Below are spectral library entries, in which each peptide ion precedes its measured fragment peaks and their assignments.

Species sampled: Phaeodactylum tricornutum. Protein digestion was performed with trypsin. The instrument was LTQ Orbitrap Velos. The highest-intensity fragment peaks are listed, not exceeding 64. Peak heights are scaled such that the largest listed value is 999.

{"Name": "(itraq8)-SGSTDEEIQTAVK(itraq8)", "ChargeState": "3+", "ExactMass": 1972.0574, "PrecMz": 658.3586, "mass": [101.0710, 102.0550, 141.1000, 143.1010, 145.1070, 157.0970, 158.0810, 159.1040, 160.0880, 161.1100, 162.0950, 162.1140, 163.0980, 165.1180, 173.0920, 175.1190, 201.1840, 203.1840, 212.1030, 219.1940, 221.1940, 223.2010, 230.1130, 242.1500, 245.0770, 259.0930, 275.6950, 305.2090, 325.1870, 376.6880, 392.2420, 407.7550, 416.7620, 441.2100, 449.2650, 451.3150, 490.2830, 505.7300, 536.2930, 550.3840, 561.2730, 577.8020, 609.7980, 621.4210, 637.3420, 640.3620, 667.8210, 676.8260, 722.4690, 752.3700, 815.4900, 832.5140, 833.5040, 850.5270, 881.4130, 982.4600, 992.4370, 1009.4470, 1010.4550, 1022.4960, 1095.5420, 1122.5460, 1123.5380, 1251.5970], "rel_int": [94, 144, 26, 26, 36, 71, 104, 82, 78, 130, 103, 216, 113, 46, 31, 31, 76, 30, 124, 108, 51, 28, 45, 59, 44, 37, 26, 74, 42, 27, 58, 32, 81, 50, 28, 506, 44, 56, 52, 480, 30, 86, 74, 253, 67, 62, 63, 35, 320, 240, 38, 46, 88, 136, 286, 58, 41, 44, 999, 46, 36, 32, 308, 44], "assignment": ["immonium Q", "immonium E", "", "", "", "", "", "", "", "", "", "", "", "", "int TA", "", "", "", "int QT-H2O", "", "", "", "int QT", "int IQ", "int DE", "int EE", "y2(2+)", "cleaved tag", "", "", "b1", "", "y5-H2O(2+)", "", "b2", "y1", "", "", "b3", "y2", "", "", "", "y3", "b4", "", "", "", "y4", "b5", "", "y5-H2O", "y5-NH3", "y5", "b6", "a7", "b7-H2O", "", "b7", "", "a8", "", "b8", "b9"]}
Certainty: high

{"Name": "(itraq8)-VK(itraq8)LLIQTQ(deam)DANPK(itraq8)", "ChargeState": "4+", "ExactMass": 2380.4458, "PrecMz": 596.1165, "mass": [101.0710, 110.0710, 136.0760, 141.0940, 157.0970, 161.1110, 162.0940, 165.0690, 169.1330, 201.1840, 203.1830, 219.1940, 221.1940, 236.1060, 274.6870, 276.1350, 288.2030, 305.2080, 314.6820, 402.2490, 414.2300, 418.2940, 428.3160, 451.3160, 462.3180, 468.2730, 468.9840, 475.3350, 478.2630, 508.3370, 513.7800, 522.3510, 527.6160, 527.9500, 531.8730, 548.3670, 563.8120, 567.3030, 573.3750, 574.6680, 577.3710, 580.2750, 588.4180, 591.8630, 636.8170, 652.4480, 680.3900, 687.3550, 688.3570, 693.3570, 726.9080, 735.4700, 742.8980, 767.4890, 773.4530, 791.4220, 801.4450, 825.0020, 827.4570, 860.5230, 902.4440, 917.5480, 955.5220, 1026.5500], "rel_int": [76, 97, 232, 76, 76, 358, 82, 124, 80, 98, 82, 242, 179, 102, 485, 81, 193, 261, 119, 74, 139, 125, 141, 530, 81, 160, 79, 200, 117, 209, 141, 104, 83, 489, 420, 659, 196, 83, 169, 87, 206, 189, 410, 102, 160, 313, 356, 85, 620, 303, 140, 88, 84, 84, 79, 999, 262, 452, 148, 309, 76, 120, 183, 201], "assignment": ["immonium Q", "", "", "", "", "", "", "", "", "", "", "", "", "", "y2(2+)", "", "", "", "", "", "", "", "", "y1", "", "", "", "b3(2+)", "", "", "", "", "", "", "b4(2+)", "y2", "", "", "", "", "", "", "b5(2+)", "precursor-NH3(4+)", "", "b6(2+)", "", "", "", "", "", "", "", "b8(2+)", "y11(2+)", "", "", "b9(2+)", "", "b10(2+)", "", "b11(2+)", "", ""]}
Certainty: fairly high
Competing matches: (itraq8)-VK(itraq8)LLIQ(deam)TQDANPK(itraq8) (very low)

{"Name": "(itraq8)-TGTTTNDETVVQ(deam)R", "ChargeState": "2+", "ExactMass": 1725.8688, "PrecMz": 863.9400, "mass": [112.0860, 141.0950, 142.7320, 145.1010, 150.8010, 159.1020, 161.1100, 162.0930, 163.1110, 168.1000, 175.1180, 186.5240, 201.1840, 203.1830, 210.2740, 219.1950, 243.0860, 304.1590, 333.1640, 354.1730, 388.2400, 403.2320, 406.2560, 411.6200, 564.3310, 603.3440, 656.5820, 663.5130, 702.4070, 703.9050, 714.2620, 732.3820, 748.6430, 847.4040, 995.4870, 1022.1430, 1163.5460, 1207.5400, 1321.6050, 1378.6140, 1422.6580, 1498.1639, 1664.8230], "rel_int": [112, 119, 80, 93, 91, 110, 393, 154, 93, 78, 999, 80, 369, 197, 82, 189, 95, 157, 69, 206, 166, 113, 203, 77, 89, 256, 84, 83, 95, 74, 82, 664, 87, 97, 136, 87, 116, 77, 286, 158, 409, 77, 78], "assignment": ["immonium R-NH3", "", "", "", "", "", "", "", "", "", "y1", "", "", "", "", "", "", "y2", "", "", "", "y3", "b1", "", "b3", "y5", "", "", "", "", "", "y6", "", "y7", "b7", "", "y10", "", "y12", "", "", "", ""]}
Certainty: high

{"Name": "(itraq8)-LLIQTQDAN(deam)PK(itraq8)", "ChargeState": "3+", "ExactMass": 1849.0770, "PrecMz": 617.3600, "mass": [162.0940, 169.6860, 173.1290, 201.1850, 230.1120, 257.1090, 274.6870, 280.0860, 305.2110, 318.3830, 322.7300, 332.2000, 345.1410, 381.8050, 409.7310, 418.2930, 428.2800, 436.7950, 437.2860, 451.3130, 473.1970, 489.3350, 492.1920, 531.2060, 531.3740, 538.3390, 541.3100, 547.3640, 548.3660, 549.8220, 550.3070, 557.2650, 574.6840, 580.3090, 583.7050, 586.2850, 587.2890, 599.2880, 605.6730, 610.6830, 611.3600, 642.8470, 643.3630, 644.4590, 663.3940, 716.2530, 734.4290, 772.5150, 802.3610, 817.4680, 818.4370, 846.8690, 848.4510, 849.4550, 873.5690, 874.5610, 900.3460, 962.5180, 1001.6220, 1117.6490, 1187.6990, 1302.7180, 1577.4980, 1714.0120], "rel_int": [51, 26, 29, 34, 109, 32, 507, 28, 43, 36, 44, 41, 66, 27, 38, 173, 80, 44, 77, 139, 59, 40, 32, 45, 389, 40, 49, 67, 999, 72, 31, 30, 30, 30, 92, 68, 161, 31, 34, 41, 47, 42, 39, 371, 162, 29, 84, 345, 62, 35, 45, 31, 54, 172, 63, 39, 50, 28, 46, 33, 37, 144, 31, 30], "assignment": ["", "", "", "", "int QT", "", "y2(2+)", "", "cleaved tag", "", "", "y3(2+)", "", "", "", "b1", "", "", "", "y1", "int QTQD", "", "", "", "b2", "", "", "", "y2", "", "", "", "", "", "", "", "", "", "", "", "precursor-H2O(3+)", "", "", "b3", "y3", "", "y4", "b4", "", "", "", "", "", "y5", "b5", "", "", "", "b6", "", "", "b9", "", ""]}
Certainty: high